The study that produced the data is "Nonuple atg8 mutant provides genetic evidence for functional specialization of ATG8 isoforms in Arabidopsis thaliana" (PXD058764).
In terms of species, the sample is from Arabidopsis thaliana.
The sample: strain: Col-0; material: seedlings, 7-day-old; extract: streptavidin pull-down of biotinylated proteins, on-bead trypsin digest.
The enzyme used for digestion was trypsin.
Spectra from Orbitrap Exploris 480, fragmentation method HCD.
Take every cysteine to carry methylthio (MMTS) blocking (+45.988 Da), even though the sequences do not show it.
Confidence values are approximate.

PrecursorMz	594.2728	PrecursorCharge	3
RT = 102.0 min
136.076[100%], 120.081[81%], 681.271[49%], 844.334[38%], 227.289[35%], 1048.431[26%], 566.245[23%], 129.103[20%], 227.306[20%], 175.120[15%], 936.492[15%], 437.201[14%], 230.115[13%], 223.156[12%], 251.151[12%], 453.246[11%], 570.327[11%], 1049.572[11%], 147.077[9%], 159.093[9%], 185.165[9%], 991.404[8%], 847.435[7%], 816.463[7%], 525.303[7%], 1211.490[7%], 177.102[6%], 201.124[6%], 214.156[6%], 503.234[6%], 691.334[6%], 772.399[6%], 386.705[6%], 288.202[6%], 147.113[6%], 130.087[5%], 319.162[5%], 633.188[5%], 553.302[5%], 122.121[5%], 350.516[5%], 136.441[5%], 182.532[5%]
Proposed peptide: QITQVYGFYDECLR
Match confidence: 99%
Chemical formula: C79H117N19O24S2 | Cleavages seen: 9 of 13 | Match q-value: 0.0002 | Measured neutral mass: 1779.797 Da
Interpreted peaks: 175.120 y1, 288.202 y2, 437.201 y3, 566.245 y4, 681.271 y5, 844.334 y6, 991.404 y7, 1048.431 y8, 1211.490 y9, 570.327 b5, 453.246 b4-H2O, 553.302 b5-NH3, 772.399 b7-H2O, 214.156 a2, 230.115 internal-TQ, 120.081 imm F, 136.076 imm Y